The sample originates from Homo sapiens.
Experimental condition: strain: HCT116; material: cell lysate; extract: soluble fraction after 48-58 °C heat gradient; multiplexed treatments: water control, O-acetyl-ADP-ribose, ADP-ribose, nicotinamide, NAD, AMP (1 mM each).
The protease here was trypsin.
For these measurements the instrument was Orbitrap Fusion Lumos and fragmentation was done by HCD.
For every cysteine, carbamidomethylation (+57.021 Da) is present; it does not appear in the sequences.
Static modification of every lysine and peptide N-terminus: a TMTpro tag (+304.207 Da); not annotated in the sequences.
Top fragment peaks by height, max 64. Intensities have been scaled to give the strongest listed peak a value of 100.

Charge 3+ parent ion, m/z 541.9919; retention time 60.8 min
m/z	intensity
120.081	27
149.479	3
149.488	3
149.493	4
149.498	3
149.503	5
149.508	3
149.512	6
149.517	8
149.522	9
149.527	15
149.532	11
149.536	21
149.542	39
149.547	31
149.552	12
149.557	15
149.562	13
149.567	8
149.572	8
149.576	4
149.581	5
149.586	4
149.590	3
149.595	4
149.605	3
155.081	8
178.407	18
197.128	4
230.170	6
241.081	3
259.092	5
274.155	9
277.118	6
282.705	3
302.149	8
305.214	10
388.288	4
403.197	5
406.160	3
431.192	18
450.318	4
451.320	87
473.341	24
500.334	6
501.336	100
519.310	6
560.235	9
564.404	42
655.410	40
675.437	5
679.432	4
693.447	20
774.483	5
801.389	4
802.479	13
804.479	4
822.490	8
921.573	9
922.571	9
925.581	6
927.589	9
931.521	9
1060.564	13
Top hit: PVPGFEELK [almost certain]
Intensity explained: 59%
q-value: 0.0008
Taxon: Homo sapiens
Measured neutral mass: 1622.954 Da
Marked peaks: {"immonium F": 120.081, "int. PG": 155.081, "int. VP": 197.128, "int. EE-H2O": 241.081, "int. EE": 259.092, "int. FE": 277.118, "y2 2+": 282.705, "int. PGF": 302.149, "cleaved tag": 305.214, "int. FEE": 406.160, "int. PGFE": 431.192, "y1": 451.320, "a2": 473.341, "b2": 501.336, "int. PGFEE": 560.235, "y2": 564.404, "b4": 655.410, "y3-H2O": 675.437, "y3": 693.447, "a5": 774.483, "b5": 802.479, "y4-H2O": 804.479, "y4": 822.490, "b6": 931.521, "b7": 1060.564}